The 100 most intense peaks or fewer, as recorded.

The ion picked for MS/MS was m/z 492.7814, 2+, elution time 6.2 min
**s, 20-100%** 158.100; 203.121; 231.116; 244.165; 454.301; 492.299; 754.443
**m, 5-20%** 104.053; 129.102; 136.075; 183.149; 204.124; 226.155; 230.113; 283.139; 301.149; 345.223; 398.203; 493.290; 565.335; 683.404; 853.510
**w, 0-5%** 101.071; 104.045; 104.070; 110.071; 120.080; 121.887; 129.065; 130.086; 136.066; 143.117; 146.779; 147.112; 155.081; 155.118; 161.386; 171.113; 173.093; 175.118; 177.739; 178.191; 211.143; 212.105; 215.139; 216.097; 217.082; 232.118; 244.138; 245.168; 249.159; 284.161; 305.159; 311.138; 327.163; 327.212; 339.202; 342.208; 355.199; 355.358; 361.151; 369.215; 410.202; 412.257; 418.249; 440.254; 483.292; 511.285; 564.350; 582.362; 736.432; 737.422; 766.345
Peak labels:
- y1 +K, 147.112
- y2 +P, 244.165
- y4 +PI, 454.301
- y5 +Q, 582.362
- y6 +T, 683.404
- y6++, 342.208
- y7 +A, 754.443
- y8 +V, 853.510
- b2 +MV, 231.116
- y1-H2O, 129.102
- y1-NH3, 130.086
- y2-H2O, 226.155
- y5-NH3, 565.335
- y7-H2O, 736.432
- y7-NH3, 737.422
- y7-NH3++, 369.215
- a2, 203.121
- internal-VA-CO, 143.117
- internal-AT-H2O, 155.081
- internal-VA, 171.113
- internal-AT, 173.093
- internal-PI-CO, 183.149
- internal-PI, 211.143
- internal-TQ, 230.113
- internal-ATQ-H2O, 283.139
- internal-ATQ, 301.149
- internal-TQP, 327.163
- internal-QPI, 339.202
- internal-ATQP, 398.203
- imm(Q), 101.071
- imm(M), 104.053
- a2 M+1, 204.124
- b2 M+1, 232.118
- y2 M+1, 245.168
Likeliest peptide: MVATQPIPK
ID confidence: 99%
Other contenders: none in contention
Monoisotopic mass: 983.5474 Da
Precursor error: +0.9 ppm
Cleavages seen: 7 of 8
Neutral mass: 983.548 Da
Order not shown by the fragments: P6-I7

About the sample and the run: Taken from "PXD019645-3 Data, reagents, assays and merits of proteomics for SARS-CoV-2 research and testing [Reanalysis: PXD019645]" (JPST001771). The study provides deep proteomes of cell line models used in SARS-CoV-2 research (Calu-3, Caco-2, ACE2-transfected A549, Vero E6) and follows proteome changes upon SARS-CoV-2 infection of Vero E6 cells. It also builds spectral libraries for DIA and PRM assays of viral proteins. Experimental condition: material: cells. The proteins underwent trypsin digestion. Recorded on Orbitrap Fusion Lumos.